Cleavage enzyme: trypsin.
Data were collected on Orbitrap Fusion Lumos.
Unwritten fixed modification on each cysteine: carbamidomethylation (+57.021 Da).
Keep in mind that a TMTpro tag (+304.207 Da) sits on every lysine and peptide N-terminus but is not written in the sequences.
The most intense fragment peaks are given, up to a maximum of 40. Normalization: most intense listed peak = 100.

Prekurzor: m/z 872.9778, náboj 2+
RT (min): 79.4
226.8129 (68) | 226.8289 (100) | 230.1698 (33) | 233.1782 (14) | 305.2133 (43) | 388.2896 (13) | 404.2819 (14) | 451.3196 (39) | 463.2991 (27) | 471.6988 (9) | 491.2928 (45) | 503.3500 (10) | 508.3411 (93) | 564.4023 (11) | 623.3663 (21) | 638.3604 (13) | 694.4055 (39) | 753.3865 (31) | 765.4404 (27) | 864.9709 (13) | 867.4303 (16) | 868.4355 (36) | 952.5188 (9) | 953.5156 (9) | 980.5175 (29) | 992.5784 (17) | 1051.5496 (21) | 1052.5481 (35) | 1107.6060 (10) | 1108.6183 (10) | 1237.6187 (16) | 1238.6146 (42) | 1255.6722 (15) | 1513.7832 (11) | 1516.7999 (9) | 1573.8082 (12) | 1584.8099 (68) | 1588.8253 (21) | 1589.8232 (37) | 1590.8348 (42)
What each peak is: y1 +K 451.32, y2 +G 508.34, y3 +N(deam) 623.37, y4 +A 694.41, y5 +A 765.44, y7 +NL 992.58, y8 +D 1107.61, b1 +W 491.29, b2 +F 638.36, b3 +D 753.39, b4 +N 867.43, b5 +L 980.52, b6 +A 1051.55, b8 +AN(deam) 1237.62, a1 463.30, a5 952.52, intact tag 305.21, a5 13C 953.52, y8 13C 1108.62
Assignment: WFDNLAAN(deam)GK [99%]
Molecular formula: C68[13C]14H123N15[15N]4O22
Precursor error: -1.8 ppm
Intensity explained: 46%
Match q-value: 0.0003
Observed mass: 1743.941 Da
Stretches of unproven order: none